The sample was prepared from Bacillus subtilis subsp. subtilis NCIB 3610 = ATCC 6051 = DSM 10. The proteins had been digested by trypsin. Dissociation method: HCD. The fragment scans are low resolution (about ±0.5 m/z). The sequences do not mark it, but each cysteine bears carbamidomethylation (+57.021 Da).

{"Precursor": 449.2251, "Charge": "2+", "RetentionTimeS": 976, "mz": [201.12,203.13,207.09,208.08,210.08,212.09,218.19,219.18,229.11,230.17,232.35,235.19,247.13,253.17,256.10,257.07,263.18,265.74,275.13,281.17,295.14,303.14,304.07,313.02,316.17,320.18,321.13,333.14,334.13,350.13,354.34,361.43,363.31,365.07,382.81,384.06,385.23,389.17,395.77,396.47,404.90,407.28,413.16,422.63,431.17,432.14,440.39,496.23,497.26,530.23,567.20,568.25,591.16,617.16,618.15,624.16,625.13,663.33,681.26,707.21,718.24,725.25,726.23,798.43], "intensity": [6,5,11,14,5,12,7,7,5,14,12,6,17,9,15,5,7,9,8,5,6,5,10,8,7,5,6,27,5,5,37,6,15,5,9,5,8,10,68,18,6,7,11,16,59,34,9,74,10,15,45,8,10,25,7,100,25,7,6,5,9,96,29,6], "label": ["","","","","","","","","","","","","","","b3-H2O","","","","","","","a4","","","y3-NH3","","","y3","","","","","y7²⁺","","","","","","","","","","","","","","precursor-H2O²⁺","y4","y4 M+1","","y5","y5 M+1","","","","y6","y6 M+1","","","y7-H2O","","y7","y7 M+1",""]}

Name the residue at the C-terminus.
The residue is arginine (R).

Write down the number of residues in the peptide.
It has 9 residues.

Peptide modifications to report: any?
No reportable modification.

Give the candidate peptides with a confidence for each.
1. ATTGAYTGR (confidence 0.99)

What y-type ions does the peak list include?
y3, y4, y5, y6 and y7.

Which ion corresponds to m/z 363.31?
The ion observed at m/z 363.31 is y7²⁺. It represents the last 7 residues (TGAYTGR), charge 2+.

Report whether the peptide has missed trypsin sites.
None present.